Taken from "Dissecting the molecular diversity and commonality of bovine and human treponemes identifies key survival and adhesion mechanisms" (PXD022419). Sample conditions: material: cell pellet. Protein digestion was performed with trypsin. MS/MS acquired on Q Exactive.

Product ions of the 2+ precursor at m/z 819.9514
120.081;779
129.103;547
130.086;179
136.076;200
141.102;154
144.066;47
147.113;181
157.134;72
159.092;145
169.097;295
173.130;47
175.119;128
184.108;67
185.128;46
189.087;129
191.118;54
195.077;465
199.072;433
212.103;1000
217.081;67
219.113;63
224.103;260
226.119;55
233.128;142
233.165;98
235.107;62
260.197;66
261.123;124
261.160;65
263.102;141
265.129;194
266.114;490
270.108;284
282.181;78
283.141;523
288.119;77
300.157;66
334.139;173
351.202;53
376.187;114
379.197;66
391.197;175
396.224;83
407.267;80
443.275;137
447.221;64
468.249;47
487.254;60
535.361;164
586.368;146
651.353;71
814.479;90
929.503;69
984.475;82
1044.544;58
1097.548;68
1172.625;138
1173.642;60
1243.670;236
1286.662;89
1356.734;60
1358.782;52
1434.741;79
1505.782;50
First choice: NPALADFLFDKFIK (confidence 99%)
Mods: none
Monoisotopic mass: 1637.8817 Da
Precursor mass error: +4.0 ppm
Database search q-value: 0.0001
Observed mass: 1637.888 Da
Order taken from the database: N1-P2, A5-D10
Annotation: 120.081 is imm F, 129.103 is y1-H2O, 130.086 is y1-NH3, 141.102 is internal-PA-CO, 147.113 is y1, 157.134 is internal-AL-CO, 169.097 is internal-PA, 184.108 is a2, 185.128 is internal-AL, 195.077 is b2-NH3, 212.103 is b2, 233.165 is internal-FL-CO, 235.107 is internal-DF-CO, 260.197 is y2, 261.160 is internal-FL, 263.102 is internal-DF, 265.129 is b3-H2O, 266.114 is b3-NH3, 282.181 is internal-PAL, 283.141 is b3, 300.157 is internal-LAD, 334.139 is internal-ADF, 376.187 is internal-DFL, 379.197 is b4-NH3, 391.197 is internal-FDK, 396.224 is b4, 407.267 is y3, 447.221 is internal-LADF, 468.249 is internal-PALAD, 535.361 is y4, 1243.670 is y10
Probable co-eluting peptide: DTAFAPYWAFNKDDLDALNLR, charge 3, m/z 819.40; its peaks: 175.119 is y1, 217.081 is b2, 288.119 is b3, 586.368 is y5, 814.479 is y7, 929.503 is y8, 1172.625 is y10, 1286.662 is y11